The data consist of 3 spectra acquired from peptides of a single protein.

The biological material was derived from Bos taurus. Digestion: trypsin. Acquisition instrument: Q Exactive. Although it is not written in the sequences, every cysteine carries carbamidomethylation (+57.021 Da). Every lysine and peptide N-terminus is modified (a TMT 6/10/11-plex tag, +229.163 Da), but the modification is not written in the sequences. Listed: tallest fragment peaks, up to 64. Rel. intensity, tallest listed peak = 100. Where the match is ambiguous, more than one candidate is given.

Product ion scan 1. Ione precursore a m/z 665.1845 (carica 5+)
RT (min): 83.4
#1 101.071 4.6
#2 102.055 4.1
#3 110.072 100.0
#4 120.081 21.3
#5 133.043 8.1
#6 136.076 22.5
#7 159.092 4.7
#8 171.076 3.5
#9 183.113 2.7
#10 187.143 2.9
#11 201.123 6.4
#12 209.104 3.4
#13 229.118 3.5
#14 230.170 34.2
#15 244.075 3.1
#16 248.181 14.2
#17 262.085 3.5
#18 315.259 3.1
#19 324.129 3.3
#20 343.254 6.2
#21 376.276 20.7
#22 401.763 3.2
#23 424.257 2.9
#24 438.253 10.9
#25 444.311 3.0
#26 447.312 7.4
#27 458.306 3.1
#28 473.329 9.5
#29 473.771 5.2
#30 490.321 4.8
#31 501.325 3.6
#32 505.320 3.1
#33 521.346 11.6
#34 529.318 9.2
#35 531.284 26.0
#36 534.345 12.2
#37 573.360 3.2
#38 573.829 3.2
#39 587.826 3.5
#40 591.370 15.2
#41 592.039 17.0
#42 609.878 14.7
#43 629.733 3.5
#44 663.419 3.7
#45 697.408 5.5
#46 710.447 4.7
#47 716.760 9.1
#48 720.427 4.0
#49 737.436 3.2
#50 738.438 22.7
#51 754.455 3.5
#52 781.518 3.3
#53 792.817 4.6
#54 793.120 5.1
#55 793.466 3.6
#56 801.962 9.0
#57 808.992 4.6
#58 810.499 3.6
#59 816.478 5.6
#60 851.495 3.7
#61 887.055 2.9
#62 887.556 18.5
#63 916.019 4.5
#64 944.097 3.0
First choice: LFTFHADICTLPDTEKQIKK - 99%
Ion assignments: {"376.276": "y1", "781.518": "y7^2", "521.346": "y7^3", "887.556": "y9^2", "592.039": "y9^3", "944.097": "y10^2", "629.733": "y10^3", "663.419": "y11^3", "716.760": "y12^3", "754.455": "y13^3", "816.478": "y15^3", "343.254": "b1", "490.321": "b2", "591.370": "b3", "738.438": "b4", "438.253": "b5^2", "473.771": "b6^2", "531.284": "b7^2", "587.826": "b8^2", "573.360": "b3-18", "720.427": "b4-18", "315.259": "a1", "710.447": "a4", "201.123": "DI-28 internal", "209.104": "HA internal", "229.118": "DI internal", "244.075": "CT-18 internal", "262.085": "CT internal", "324.129": "HAD internal", "101.071": "imm(Q)", "102.055": "imm(E)", "110.072": "imm(H)", "120.081": "imm(F)", "133.043": "imm(C(cam))", "230.170": "intact tag"}

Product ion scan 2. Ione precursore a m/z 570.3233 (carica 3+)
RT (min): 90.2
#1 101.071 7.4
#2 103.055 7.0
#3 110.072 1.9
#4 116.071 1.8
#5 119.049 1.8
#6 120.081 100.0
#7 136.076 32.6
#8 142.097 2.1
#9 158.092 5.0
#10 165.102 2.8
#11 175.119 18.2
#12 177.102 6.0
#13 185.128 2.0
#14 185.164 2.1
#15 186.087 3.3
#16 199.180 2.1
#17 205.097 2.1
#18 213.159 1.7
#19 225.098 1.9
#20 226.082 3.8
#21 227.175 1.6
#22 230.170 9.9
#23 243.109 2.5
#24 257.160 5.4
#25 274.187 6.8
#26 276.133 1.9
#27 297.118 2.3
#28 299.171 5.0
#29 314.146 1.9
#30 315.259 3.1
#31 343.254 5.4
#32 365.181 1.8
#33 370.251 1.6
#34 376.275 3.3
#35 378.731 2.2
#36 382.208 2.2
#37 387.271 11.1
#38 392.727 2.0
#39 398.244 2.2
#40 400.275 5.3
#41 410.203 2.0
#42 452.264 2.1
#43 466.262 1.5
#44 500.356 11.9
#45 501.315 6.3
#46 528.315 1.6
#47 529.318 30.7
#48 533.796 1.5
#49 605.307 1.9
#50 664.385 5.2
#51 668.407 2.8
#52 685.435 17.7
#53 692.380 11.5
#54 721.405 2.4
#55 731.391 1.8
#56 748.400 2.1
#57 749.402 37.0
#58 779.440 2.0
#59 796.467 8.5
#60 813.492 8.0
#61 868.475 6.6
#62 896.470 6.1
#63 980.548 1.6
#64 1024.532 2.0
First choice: LGEYGFQNALIVR - 99%
Ion assignments: {"175.119": "y1", "274.187": "y2", "387.271": "y3", "500.356": "y4", "685.435": "y6", "813.492": "y7", "343.254": "b1", "400.275": "b2", "529.318": "b3", "692.380": "b4", "749.402": "b5", "896.470": "b6", "1024.532": "b7", "158.092": "y1-17", "257.160": "y2-17", "668.407": "y6-17", "796.467": "y7-17", "731.391": "b5-18", "315.259": "a1", "664.385": "a4", "721.405": "a5", "868.475": "a6", "177.102": "GF-28 internal", "185.128": "AL internal", "185.164": "IV-28 internal", "186.087": "NA internal", "199.180": "LI-28 internal", "205.097": "GF internal", "213.159": "IV internal", "227.175": "LI internal", "243.109": "QN internal", "276.133": "FQ internal", "299.171": "NAL internal", "314.146": "QNA internal", "101.071": "imm(Q)", "120.081": "imm(F)", "136.076": "imm(Y)", "230.170": "intact tag"}

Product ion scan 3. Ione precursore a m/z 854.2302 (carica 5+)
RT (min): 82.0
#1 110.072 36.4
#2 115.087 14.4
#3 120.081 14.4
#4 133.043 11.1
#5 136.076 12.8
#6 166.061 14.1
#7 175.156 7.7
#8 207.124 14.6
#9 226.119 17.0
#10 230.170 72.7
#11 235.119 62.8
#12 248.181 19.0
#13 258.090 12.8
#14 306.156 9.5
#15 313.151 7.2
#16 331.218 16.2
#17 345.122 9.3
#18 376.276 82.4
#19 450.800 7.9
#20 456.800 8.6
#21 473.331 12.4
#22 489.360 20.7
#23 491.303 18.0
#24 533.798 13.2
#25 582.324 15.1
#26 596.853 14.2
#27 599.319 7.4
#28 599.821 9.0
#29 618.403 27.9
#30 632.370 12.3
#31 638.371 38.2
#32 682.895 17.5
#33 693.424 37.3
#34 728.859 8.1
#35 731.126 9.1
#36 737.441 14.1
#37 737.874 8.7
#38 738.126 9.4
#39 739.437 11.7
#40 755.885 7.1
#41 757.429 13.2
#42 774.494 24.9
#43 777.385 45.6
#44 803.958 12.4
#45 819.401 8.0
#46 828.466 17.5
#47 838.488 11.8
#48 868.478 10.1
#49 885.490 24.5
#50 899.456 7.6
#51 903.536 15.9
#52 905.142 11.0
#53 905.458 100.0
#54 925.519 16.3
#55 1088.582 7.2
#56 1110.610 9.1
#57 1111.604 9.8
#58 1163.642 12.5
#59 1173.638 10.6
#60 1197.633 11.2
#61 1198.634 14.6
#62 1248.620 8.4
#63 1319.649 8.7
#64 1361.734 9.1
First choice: LAKEYEATLEECCAKDDPHACYSTVFDK - 99%
Ion assignments: {"376.276": "y1", "491.303": "y2", "638.371": "y3", "737.441": "y4", "838.488": "y5", "925.519": "y6", "1088.582": "y7", "1248.620": "y8", "1319.649": "y9", "728.859": "y10^2", "777.385": "y11^2", "450.800": "b4^2", "596.853": "b6^2", "632.370": "b7^2", "682.895": "b8^2", "739.437": "b9^2", "803.958": "b10^2", "868.478": "b11^2", "905.458": "b17^3", "207.124": "PH-28 internal", "235.119": "PH internal", "306.156": "PHA internal", "110.072": "imm(H)", "120.081": "imm(F)", "133.043": "imm(C(cam))", "136.076": "imm(Y)", "230.170": "intact tag"}

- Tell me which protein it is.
  Albumin (ALB, P02769).

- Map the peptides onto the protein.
  LAKEYEATLEECCAKDDPHACYSTVFDK (372-399), LGEYGFQNALIVR (421-433), LFTFHADICTLPDTEKQIKK (529-548).

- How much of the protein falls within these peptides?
  The peptides cover 61 of the 607 residues, i.e. 10%.